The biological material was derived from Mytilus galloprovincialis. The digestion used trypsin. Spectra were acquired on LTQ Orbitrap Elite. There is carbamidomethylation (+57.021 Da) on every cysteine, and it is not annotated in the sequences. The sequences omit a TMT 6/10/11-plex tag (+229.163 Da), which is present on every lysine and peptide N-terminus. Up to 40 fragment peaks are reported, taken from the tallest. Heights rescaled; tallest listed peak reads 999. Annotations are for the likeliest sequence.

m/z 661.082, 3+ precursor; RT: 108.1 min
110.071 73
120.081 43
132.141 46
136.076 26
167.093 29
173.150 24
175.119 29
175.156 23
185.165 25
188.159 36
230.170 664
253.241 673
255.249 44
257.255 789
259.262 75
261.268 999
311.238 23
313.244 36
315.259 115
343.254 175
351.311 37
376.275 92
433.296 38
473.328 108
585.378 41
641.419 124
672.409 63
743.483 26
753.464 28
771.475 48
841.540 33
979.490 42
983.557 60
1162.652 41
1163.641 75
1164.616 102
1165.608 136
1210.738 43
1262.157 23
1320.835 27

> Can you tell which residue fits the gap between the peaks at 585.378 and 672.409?
They sit 87.031 apart, and that matches serine (S) (residue mass 87.032).

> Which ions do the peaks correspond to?
376.275 is y1, 473.328 is y2, 641.419 is y4, 1210.738 is y7, 343.254 is b1, 585.378 is b3, 672.409 is b4, 771.475 is b5, 983.557 is b7, 753.464 is b5-H2O, 315.259 is a1, 743.483 is a5, 230.170 is intact tag

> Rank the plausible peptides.
IIESVPDKPAPK
Chance of being right: 99%
Not ruled out: none

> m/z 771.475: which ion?
The signal at m/z 771.475 is annotated b5: the first 5 residues (IIESV), charge 1+.

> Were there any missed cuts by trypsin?
Zero.

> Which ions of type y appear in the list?
y1, y2, y4 and y7.